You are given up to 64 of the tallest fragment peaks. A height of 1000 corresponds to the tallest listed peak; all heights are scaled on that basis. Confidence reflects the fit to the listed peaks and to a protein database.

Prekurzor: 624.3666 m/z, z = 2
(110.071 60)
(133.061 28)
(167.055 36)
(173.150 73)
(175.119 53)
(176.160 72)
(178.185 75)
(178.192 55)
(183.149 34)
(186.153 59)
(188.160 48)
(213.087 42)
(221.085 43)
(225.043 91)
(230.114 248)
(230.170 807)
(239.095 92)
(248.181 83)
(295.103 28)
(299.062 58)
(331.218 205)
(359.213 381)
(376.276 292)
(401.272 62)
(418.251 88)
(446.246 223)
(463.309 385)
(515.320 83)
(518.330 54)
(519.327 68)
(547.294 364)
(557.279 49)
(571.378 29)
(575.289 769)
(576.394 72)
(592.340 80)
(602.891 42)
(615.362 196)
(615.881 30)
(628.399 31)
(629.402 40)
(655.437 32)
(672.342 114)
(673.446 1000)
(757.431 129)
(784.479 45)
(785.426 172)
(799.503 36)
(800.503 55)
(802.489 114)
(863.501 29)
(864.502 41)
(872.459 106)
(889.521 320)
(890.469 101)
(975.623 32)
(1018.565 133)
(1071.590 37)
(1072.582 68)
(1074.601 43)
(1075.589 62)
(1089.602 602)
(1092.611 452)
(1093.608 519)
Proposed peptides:
1) (tmt)-ESEPLSK(tmt) (prob. 99%)
Molecular formula: C49[13C]8H96N10[15N]2O18 | Monoisotopic mass: 1246.7175 Da | Matched intensity: 59% | Bonds covered: 6 of 6 | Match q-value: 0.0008 | Species: Homo sapiens | Neutral mass: 1246.719 Da | Stretches of unproven order: none
Marked peaks: 230.170 = tag ion, 331.218 = a(1), 359.213 = b(1), 376.276 = y(1), 418.251 = a(2), 446.246 = b(2), 463.309 = y(2), 547.294 = a(3), 557.279 = b(3)-H2O, 575.289 = b(3), 576.394 = y(3), 615.362 = precursor-H2O²⁺, 655.437 = y(4)-H2O, 672.342 = b(4), 673.446 = y(4), 757.431 = a(5), 784.479 = y(5)-H2O, 785.426 = b(5), 802.489 = y(5), 872.459 = b(6), 889.521 = y(6)

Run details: The biological source of the sample is Homo sapiens. Cleavage enzyme: trypsin. Fragmentation by HCD; spectra measured on Q Exactive.